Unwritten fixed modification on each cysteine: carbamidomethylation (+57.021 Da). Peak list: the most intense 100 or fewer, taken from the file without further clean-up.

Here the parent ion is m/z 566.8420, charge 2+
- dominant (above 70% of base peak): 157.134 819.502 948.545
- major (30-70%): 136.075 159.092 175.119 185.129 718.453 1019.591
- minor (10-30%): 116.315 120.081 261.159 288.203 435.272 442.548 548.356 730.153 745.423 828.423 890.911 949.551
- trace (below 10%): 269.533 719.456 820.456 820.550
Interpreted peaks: 120.081 is immonium F; 157.134 is a2; 175.119 is y1; 185.129 is b2; 261.159 is int(LF); 288.203 is y2; 435.272 is y3; 548.356 is y4; 819.502 is y7; 948.545 is y8; 949.551 is y8 isotope; 1019.591 is y9
Top hit: LAETGILFIR [99%]
Monoisotopic mass: 1131.6652 Da
Error: +3.8 ppm
Intensity explained: 69%
Bonds covered: 7 of 9
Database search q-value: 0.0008
Residues the ladder does not order: T4-I6

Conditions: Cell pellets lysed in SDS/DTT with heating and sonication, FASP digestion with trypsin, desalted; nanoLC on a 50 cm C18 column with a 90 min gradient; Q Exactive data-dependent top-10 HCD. Conditions of this sample: material: cell pellet. Cleaved with trypsin. The peptides were measured on Q Exactive.